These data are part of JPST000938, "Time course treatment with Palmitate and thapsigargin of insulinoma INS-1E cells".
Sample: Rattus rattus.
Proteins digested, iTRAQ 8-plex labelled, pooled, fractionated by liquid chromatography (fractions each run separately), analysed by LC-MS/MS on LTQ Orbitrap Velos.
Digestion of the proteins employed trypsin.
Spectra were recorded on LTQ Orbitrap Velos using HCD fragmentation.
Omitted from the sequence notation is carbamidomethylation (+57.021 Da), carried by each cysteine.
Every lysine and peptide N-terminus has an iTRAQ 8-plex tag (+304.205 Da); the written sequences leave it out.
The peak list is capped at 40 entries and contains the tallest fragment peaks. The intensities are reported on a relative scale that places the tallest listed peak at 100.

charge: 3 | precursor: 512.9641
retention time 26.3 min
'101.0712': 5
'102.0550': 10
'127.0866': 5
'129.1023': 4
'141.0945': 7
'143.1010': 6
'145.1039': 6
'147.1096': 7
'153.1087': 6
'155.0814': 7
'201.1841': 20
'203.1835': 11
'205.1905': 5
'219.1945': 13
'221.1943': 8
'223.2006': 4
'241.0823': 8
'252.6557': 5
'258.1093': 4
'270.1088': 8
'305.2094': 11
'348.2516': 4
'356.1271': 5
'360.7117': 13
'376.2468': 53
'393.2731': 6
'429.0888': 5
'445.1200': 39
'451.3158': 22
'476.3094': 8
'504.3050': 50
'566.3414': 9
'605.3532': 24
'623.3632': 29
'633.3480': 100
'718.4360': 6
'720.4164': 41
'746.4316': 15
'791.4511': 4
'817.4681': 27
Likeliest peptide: AQEIAPGDK (99%)
Chemical formula: C53[13C]14H113N17[15N]2O21
Calculated monoisotopic mass: 1535.8769 Da
Error: -4.2 ppm
Cleavages seen: 8 of 8
Order not shown by the fragments: none
Assignments: immonium Q = 101.0712 | immonium E = 102.0550 | internal PG-CO = 127.0866 | internal PG = 155.0814 | internal QE = 258.1093 | internal PGD = 270.1088 | intact tag = 305.2094 | a(1) = 348.2516 | y(4)++ = 360.7117 | b(1) = 376.2468 | y(1) = 451.3158 | a(2) = 476.3094 | b(2) = 504.3050 | y(2) = 566.3414 | a(3) = 605.3532 | y(3) = 623.3632 | b(3) = 633.3480 | a(4) = 718.4360 | y(4) = 720.4164 | b(4) = 746.4316 | y(5) = 791.4511 | b(5) = 817.4681